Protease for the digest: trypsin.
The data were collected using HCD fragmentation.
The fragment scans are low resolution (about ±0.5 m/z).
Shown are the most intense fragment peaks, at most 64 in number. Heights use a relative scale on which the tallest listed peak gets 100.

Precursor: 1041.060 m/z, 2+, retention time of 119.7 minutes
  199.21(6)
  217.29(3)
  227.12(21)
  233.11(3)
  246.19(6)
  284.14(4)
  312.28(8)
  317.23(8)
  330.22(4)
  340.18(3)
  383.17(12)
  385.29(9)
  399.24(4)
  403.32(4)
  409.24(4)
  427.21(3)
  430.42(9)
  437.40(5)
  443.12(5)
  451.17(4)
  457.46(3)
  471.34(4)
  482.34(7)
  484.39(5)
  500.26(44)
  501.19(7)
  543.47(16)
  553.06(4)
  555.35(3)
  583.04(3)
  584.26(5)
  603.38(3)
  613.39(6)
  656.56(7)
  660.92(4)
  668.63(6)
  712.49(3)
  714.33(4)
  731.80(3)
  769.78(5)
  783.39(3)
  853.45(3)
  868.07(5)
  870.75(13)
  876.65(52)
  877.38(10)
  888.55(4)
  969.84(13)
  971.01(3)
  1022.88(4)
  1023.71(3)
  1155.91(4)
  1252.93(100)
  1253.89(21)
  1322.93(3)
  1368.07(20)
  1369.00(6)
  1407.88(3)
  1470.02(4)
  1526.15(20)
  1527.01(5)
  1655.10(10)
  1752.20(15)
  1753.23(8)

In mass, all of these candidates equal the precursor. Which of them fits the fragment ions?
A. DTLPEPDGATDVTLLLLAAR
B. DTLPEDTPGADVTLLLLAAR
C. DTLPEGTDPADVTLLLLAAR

It is C, DTLPEGTDPADVTLLLLAAR. The number of matched b and y ions is 15 for A, 16 for B and 20 for C.

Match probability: 99%
Marked peaks: 199.21 [b2-18], 217.29 [b2], 246.19 [y2], 312.28 [b3-18], 317.23 [y3], 330.22 [b3], 409.24 [b4-18], 430.42 [y4], 543.47 [y5], 613.39 [b6], 656.56 [y6], 769.78 [y7], 870.75 [y8], 876.65 [y17^2+], 969.84 [y9], 971.01 [y9 iso1], 1155.91 [y11], 1252.93 [y12], 1253.89 [y12 iso1], 1368.07 [y13], 1369.00 [y13 iso1], 1407.88 [b14-18], 1526.15 [y15], 1527.01 [y15 iso1], 1655.10 [y16], 1752.20 [y17], 1753.23 [y17 iso1]